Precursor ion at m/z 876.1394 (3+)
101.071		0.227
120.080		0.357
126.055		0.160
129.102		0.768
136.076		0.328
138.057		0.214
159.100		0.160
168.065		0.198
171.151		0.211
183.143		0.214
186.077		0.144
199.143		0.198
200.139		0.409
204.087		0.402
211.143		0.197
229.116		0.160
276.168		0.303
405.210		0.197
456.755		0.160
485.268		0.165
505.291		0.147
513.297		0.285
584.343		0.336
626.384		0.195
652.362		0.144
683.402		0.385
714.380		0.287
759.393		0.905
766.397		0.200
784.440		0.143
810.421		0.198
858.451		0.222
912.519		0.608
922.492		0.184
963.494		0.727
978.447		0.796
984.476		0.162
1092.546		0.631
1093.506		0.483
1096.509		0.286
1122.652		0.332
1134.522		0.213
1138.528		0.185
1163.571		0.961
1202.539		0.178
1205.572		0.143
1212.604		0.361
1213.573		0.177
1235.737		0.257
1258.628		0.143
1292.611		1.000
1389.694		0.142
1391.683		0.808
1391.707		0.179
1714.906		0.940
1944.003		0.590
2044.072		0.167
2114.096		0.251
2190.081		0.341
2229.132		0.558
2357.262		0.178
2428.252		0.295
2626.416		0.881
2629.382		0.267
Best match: VVAKDAVTQPLLVEAEGFPKEETR
Assignment confidence: 99%
Calculated mass: 2625.4014 Da | Bond coverage: 18 of 23 | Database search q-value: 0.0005 | Protein match: TEP1-F (Q8IT76) | Position in protein: 947-970 | Observed mass: 2625.396 Da | Order taken from the database: G17-F18, P19-E21, T23-R24
Matched peaks:
101.071		0.227 Q immonium
120.080		0.357 F immonium
126.055		0.160 unassigned
129.102		0.768 unassigned
136.076		0.328 unassigned
138.057		0.214 unassigned
159.100		0.160 unassigned
168.065		0.198 unassigned
171.151		0.211 a2
183.143		0.214 unassigned
186.077		0.144 unassigned
199.143		0.198 b2
200.139		0.409 internal AK
204.087		0.402 unassigned
211.143		0.197 internal PL
229.116		0.160 internal VE
276.168		0.303 y2
405.210		0.197 y3
456.755		0.160 b9++
485.268		0.165 unassigned
505.291		0.147 b10++
513.297		0.285 b5
584.343		0.336 b6
626.384		0.195 unassigned
652.362		0.144 unassigned
683.402		0.385 b7
714.380		0.287 unassigned
759.393		0.905 y6
766.397		0.200 unassigned
784.440		0.143 b8
810.421		0.198 unassigned
858.451		0.222 unassigned
912.519		0.608 b9
922.492		0.184 unassigned
963.494		0.727 y8
978.447		0.796 unassigned
984.476		0.162 unassigned
1092.546		0.631 y9
1093.506		0.483 unassigned
1096.509		0.286 unassigned
1122.652		0.332 b11
1134.522		0.213 unassigned
1138.528		0.185 unassigned
1163.571		0.961 y10
1202.539		0.178 unassigned
1205.572		0.143 unassigned
1212.604		0.361 unassigned
1213.573		0.177 unassigned
1235.737		0.257 b12
1258.628		0.143 unassigned
1292.611		1.000 y11
1389.694		0.142 unassigned
1391.683		0.808 y12
1391.707		0.179 unassigned
1714.906		0.940 y15
1944.003		0.590 y17
2044.072		0.167 unassigned
2114.096		0.251 y19
2190.081		0.341 unassigned
2229.132		0.558 y20
2357.262		0.178 y21
2428.252		0.295 y22
2626.416		0.881 prec
2629.382		0.267 unassigned

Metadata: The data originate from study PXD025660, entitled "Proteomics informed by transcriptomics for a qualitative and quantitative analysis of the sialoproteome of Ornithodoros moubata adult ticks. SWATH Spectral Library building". Biological source: Ornithodoros moubata. Sample details: material: saliva; time: adult, newly moulted, 4 months old; treatment: pilocarpine-stimulated salivation. Cleavage enzyme: trypsin. Instrument: TripleTOF 6600.